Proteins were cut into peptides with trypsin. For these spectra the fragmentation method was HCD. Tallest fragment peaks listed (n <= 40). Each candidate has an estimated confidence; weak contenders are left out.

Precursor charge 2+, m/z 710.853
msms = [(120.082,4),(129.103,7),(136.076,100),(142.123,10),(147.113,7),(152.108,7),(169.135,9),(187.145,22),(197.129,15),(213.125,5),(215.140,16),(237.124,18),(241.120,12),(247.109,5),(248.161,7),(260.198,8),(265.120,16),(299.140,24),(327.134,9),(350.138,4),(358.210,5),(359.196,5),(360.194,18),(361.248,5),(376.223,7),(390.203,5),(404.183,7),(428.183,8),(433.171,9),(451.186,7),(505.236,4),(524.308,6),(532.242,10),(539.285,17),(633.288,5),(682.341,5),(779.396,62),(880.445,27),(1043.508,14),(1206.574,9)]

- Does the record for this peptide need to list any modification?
  Yes, record methylation on E7.

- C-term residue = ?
  K, lysine.

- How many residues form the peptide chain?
  A total of 11 residues.

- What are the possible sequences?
  LTYYTPE[+14.0157]YQTK
How sure: good

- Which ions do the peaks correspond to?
  y1-H2O 129.103, imm. Y 136.076, y1 147.113, a2 187.145, b2-H2O 197.129, PE[+14.0157]-CO internal 213.125, b2 215.140, TY-CO internal 237.124, PE[+14.0157] internal 241.120, TY-H2O internal 247.109, y2 248.161, TY internal 265.120, YY-CO internal 299.140, YY internal 327.134, y3-H2O 358.210, y3-NH3 359.196, b3-H2O 360.194, y3 376.223, y6++ 390.203, PE[+14.0157]Y internal 404.183, TYY internal 428.183, PE[+14.0157]YQ internal 532.242, y4 539.285, PE[+14.0157]YQT internal 633.288, y5 682.341, y6 779.396, y7 880.445, y8 1043.508, y9 1206.574

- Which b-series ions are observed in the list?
  b2.

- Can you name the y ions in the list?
  y1, y2, y3, y4, y5, y6, y7, y8 and y9.

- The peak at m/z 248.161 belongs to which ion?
  m/z 248.161 is labelled y2, which refers to the last 2 residues (TK), charge 1+.